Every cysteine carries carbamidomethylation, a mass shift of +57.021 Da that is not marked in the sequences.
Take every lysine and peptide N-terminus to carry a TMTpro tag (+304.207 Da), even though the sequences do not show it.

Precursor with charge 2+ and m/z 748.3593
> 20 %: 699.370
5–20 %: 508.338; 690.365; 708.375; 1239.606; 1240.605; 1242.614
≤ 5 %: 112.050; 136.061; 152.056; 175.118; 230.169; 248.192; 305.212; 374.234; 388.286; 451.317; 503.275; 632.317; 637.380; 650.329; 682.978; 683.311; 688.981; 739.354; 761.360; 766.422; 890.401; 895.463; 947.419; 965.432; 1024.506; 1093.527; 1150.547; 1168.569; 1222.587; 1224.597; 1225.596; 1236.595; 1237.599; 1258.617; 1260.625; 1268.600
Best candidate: S[+79.9663]EEEEGK
Match probability: 98%
Lower-ranked matches: -
Modifications: phosphorylation on S1
Chemical formula: C47[13C]14H101N10[15N]4O26P
Mass error: -4.0 ppm
Matched intensity: 53%
Backbone bonds with an ion: 6 of 6
Neutral mass: 1494.704 Da
Cleavage: one end was not made by the enzyme
Residues whose order the peaks leave open: none
Matched peaks:
m/z 451.32: y1 +K
m/z 508.34: y2 +G
m/z 637.38: y3 +E
m/z 766.42: y4 +E
m/z 895.46: y5 +E
m/z 1024.51: y6 +E
m/z 503.28: b2-H3PO4
m/z 632.32: b3-H3PO4
m/z 761.36: b4-H3PO4
m/z 890.40: b5-H3PO4
m/z 947.42: b6-H3PO4
m/z 699.37: precursor-H3PO4^2
m/z 739.35: precursor-H2O^2
m/z 305.21: tag ion

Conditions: The sample: fraction: 1. The protease here was trypsin. Fragmentation | HCD.